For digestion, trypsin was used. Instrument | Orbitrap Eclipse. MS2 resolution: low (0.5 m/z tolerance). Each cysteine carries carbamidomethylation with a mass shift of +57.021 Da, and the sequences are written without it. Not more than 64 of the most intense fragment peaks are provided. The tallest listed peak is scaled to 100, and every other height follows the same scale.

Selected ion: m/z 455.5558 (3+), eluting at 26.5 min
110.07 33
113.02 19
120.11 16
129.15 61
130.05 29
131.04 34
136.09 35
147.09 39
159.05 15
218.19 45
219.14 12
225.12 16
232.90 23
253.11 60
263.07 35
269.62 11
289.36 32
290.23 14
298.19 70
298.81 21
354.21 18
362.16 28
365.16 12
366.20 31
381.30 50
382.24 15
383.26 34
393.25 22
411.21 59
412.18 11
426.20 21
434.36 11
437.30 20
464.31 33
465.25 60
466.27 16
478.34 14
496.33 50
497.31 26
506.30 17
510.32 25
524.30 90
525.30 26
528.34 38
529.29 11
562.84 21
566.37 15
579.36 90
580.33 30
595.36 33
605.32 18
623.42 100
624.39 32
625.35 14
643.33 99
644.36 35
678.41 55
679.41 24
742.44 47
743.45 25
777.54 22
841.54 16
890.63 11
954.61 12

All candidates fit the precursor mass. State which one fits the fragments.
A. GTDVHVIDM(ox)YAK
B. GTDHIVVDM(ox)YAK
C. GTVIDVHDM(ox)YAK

GTDHIVVDM(ox)YAK, labeled B.

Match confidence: almost certain, 99%
Peak labels:
b6 623.42
y5 643.33
b5 524.30
y1-H2O 129.15
b4 411.21
y3 381.30
y6 742.44
y2 218.19
y1 147.09
y4 528.34
y5 isotope 644.36
Imm-Y 136.09
a2 131.04
Imm-H 110.07
b6 isotope 624.39
b5 isotope 525.30
y4-H2O 510.32
y6 isotope 743.45
b4-H2O 393.25
b6-H2O 605.32
b5-H2O 506.30
y7 841.54
b2 159.05
y3 isotope 382.24
y8 954.61
b4 isotope 412.18
y4 isotope 529.29